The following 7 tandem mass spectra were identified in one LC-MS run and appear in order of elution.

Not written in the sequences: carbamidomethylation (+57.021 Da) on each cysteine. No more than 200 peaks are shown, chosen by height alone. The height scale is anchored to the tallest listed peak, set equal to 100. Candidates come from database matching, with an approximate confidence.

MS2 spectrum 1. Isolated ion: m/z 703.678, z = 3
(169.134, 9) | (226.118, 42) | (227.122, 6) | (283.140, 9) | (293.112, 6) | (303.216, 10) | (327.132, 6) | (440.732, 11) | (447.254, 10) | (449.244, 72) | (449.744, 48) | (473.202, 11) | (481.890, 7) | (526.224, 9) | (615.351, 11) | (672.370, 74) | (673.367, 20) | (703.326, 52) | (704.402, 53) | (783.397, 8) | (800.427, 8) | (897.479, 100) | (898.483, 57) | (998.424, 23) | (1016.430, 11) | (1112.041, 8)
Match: ADGTQPQSGSSPVPQGPAGATAK (0.90)
Explained intensity: 77%; Bonds covered: 7 of 22; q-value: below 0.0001; From protein: ATP-dependent RNA helicase RhlB (rhlB, A0ABD7K5H2); Organism: Pseudomonas aeruginosa
Peak assignments: y5 (447.254), y7 (615.351), y8 (672.370), y9 (800.427), y10 (897.479), y10^2 (449.244), b5 (473.202), b11 (1016.430), y9-NH3 (783.397), y10-NH3^2 (440.732), b4-H2O (327.132), b11-H2O (998.424), internal QP (226.118), internal PQG (283.140), internal QP 13C (227.122), y10^2 13C (449.744), y8 13C (673.367), y10 13C (898.483)

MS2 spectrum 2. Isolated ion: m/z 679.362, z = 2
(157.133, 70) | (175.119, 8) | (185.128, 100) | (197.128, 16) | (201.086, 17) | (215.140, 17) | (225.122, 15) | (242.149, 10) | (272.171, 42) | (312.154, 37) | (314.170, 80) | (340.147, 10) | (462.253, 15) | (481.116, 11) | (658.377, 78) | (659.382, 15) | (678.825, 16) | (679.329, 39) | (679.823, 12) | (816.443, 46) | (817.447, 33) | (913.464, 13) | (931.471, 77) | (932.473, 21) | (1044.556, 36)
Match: LAEIDGTPVDLSK (0.99)
Explained intensity: 78%; Bonds covered: 6 of 12; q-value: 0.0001; From protein: Probable Resistance-Nodulation-Cell Division (RND) efflux membrane fusion protein (PA3523, Q9HY86); Organism: Pseudomonas aeruginosa
Peak assignments: y4 (462.253), y6 (658.377), y8 (816.443), y9 (931.471), y10 (1044.556), b2 (185.128), b3 (314.170), y9-H2O (913.464), a2 (157.133), internal PV (197.128), internal AE (201.086), internal PVD (312.154), y6 13C (659.382), y8 13C (817.447), y9 13C (932.473)

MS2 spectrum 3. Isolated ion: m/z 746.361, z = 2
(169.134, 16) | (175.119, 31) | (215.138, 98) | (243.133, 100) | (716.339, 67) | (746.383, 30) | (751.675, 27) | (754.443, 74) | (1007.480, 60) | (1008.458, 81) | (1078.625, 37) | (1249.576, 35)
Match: LELEYQNTYYR (0.90)
Explained intensity: 51%; Bonds covered: 3 of 10; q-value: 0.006; From protein: DUF748 domain-containing protein (PA4735, Q9HV64); Organism: Pseudomonas aeruginosa
Peak assignments: y1 (175.119), y5 (716.339), y9 (1249.576), b2 (243.133), a2 (215.138)

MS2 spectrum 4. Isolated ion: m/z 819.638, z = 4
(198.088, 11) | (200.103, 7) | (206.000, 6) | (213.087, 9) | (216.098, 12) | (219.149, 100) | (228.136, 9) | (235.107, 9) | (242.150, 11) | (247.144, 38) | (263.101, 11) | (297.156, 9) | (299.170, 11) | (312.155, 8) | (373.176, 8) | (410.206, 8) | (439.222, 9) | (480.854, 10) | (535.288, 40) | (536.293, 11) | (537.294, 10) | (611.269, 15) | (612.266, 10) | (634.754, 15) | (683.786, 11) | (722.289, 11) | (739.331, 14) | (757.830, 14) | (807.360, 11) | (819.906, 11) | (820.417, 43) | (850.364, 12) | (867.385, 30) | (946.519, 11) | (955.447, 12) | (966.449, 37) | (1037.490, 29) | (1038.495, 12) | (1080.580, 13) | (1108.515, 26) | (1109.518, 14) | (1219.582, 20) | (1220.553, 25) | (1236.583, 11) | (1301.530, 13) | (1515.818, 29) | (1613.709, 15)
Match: FVYGGEYHAYNPDVVNTLQAAVQQGDYEK (0.90)
Explained intensity: 58%; Bonds covered: 10 of 28; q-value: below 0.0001; From protein: Glutamate synthase [NADPH] large chain (gltB, Q9HUD5); Organism: Pseudomonas aeruginosa
Peak assignments: y3 (439.222), y5 (611.269), y6 (739.331), y7 (867.385), y8 (966.449), y9 (1037.490), y10 (1108.515), y11 (1236.583), b2 (247.144), b3 (410.206), y6-NH3 (722.289), y7-NH3 (850.364), y11-NH3 (1219.582), a2 (219.149), internal NT-H2O (198.088), internal QA (200.103), internal PD (213.087), internal NT (216.098), internal VQ (228.136), internal AY (235.107), internal LQ (242.150), internal AVQ (299.170), internal PDV (312.155), y9 13C (1038.495), y10 13C (1109.518)

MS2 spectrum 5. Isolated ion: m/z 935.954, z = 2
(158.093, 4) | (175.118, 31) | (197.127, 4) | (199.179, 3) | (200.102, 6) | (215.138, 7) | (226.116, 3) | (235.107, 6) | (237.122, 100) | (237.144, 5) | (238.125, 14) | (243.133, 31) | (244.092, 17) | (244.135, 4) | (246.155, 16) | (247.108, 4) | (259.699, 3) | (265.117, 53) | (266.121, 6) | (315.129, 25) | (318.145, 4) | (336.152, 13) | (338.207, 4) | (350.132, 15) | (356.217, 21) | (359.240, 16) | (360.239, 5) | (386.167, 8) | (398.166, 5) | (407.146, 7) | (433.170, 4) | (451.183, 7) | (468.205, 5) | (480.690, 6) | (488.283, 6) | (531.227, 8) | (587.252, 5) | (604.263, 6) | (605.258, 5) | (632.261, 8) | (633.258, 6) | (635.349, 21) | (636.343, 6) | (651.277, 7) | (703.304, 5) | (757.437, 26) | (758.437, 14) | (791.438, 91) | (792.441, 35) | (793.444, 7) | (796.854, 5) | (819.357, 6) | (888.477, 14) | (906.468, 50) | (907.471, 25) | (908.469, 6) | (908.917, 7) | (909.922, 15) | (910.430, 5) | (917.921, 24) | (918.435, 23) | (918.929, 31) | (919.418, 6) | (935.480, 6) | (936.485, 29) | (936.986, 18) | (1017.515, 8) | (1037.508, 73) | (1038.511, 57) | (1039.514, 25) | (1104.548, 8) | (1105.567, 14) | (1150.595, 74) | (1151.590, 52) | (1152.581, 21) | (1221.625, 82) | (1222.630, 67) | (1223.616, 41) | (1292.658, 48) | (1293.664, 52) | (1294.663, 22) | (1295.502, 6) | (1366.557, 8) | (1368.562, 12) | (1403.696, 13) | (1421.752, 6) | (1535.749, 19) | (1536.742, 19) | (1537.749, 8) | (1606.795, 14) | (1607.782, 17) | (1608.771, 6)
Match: TYADQAALMDGVFELAR (0.99)
Explained intensity: 73%; Bonds covered: 14 of 16; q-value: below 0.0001; From protein: Probable enoyl-CoA hydratase/isomerase (PA1821, Q9I2S4); Organism: Pseudomonas aeruginosa
Peak assignments: y1 (175.118), y2 (246.155), y3 (359.240), y4 (488.283), y5 (635.349), y7 (791.438), y8 (906.468), y9 (1037.508), y10 (1150.595), y11 (1221.625), y12 (1292.658), y14 (1535.749), y15 (1606.795), b2 (265.117), b3 (336.152), b4 (451.183), y1-NH3 (158.093), y13-NH3 (1403.696), b2-H2O (247.108), b3-H2O (318.145), b4-H2O (433.170), b6-H2O (632.261), b7-H2O (703.304), a2 (237.122), internal QA (200.102), internal EL-CO (215.138), internal YA (235.107), internal EL (243.133), internal DQ (244.092), internal ADQ (315.129), internal YAD (350.132), internal ADQA (386.167), a2 13C (238.125), internal EL 13C (244.135), b2 13C (266.121), y3 13C (360.239), y7 13C (792.441), y7 13C2 (793.444), y8 13C (907.471), y8 13C2 (908.469), y9 13C (1038.511), y9 13C2 (1039.514), y10 13C (1151.590), y11 13C (1222.630), y12 13C (1293.664), y12 13C2 (1294.663), y14 13C (1536.742), y14 13C2 (1537.749)

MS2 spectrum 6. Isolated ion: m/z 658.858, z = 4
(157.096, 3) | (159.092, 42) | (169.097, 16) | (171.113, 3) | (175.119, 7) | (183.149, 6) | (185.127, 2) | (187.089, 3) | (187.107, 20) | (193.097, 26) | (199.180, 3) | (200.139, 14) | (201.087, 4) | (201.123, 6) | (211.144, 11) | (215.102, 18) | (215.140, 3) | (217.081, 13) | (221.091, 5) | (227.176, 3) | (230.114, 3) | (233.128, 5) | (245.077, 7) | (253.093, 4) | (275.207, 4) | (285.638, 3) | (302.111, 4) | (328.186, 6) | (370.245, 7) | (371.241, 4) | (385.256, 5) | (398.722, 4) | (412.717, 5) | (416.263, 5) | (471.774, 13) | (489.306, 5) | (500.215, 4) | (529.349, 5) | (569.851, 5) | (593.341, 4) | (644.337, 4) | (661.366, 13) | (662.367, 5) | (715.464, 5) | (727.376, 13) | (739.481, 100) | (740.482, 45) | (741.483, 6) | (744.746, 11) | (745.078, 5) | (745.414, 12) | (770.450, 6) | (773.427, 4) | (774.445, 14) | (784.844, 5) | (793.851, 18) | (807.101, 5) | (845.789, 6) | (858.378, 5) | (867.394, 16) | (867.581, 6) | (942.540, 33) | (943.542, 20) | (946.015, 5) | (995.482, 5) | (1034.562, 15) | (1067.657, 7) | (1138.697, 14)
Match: VDWTQLDHVTEAVAEAKPILAGIR (0.90)
Explained intensity: 44%; Bonds covered: 9 of 23; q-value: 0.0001; From protein: NADH-quinone oxidoreductase subunit G (nuoG, Q9I0J6); Organism: Pseudomonas aeruginosa
Peak assignments: y1 (175.119), y4 (416.263), y5 (529.349), y7 (739.481), y7^2 (370.245), y8 (867.581), y10 (1067.657), y11 (1138.697), y11^2 (569.851), y21^3 (744.746), b2 (215.102), a2 (187.107), imm(W) (159.092), y7 13C (740.482), y7 13C2 (741.483), y21^3 13C (745.078), y21^3 13C2 (745.414)

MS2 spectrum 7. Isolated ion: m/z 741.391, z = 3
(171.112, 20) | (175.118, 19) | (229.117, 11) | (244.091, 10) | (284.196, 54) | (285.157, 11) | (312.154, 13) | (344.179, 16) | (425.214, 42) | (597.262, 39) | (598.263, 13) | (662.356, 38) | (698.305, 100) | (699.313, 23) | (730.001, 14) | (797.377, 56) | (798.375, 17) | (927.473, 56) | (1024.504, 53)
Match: GLLVTELMGQGVNLVTGDYSR (0.90)
Explained intensity: 77%; Bonds covered: 8 of 20; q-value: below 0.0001; From protein: PmbA protein (pmbA, Q9HVU9); Organism: Pseudomonas aeruginosa
Peak assignments: y1 (175.118), y3 (425.214), y5 (597.262), y6 (698.305), y7 (797.377), y9 (1024.504), b2 (171.112), b3 (284.196), internal QGV (285.157), internal TEL (344.179), y5 13C (598.263), y6 13C (699.313), y7 13C (798.375)

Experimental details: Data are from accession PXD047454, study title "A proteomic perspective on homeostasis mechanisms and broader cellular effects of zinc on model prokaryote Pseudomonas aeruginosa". Source organism: Pseudomonas aeruginosa PAO1. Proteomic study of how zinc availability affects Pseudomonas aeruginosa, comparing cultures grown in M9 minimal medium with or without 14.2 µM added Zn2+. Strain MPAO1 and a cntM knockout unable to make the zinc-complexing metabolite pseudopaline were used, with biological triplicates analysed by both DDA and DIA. Sample conditions: material: cells; medium: M9 minimal medium; time: 16 h (mid-log phase). The peptides come from proteins digested with trypsin. The peptides were measured on Q Exactive.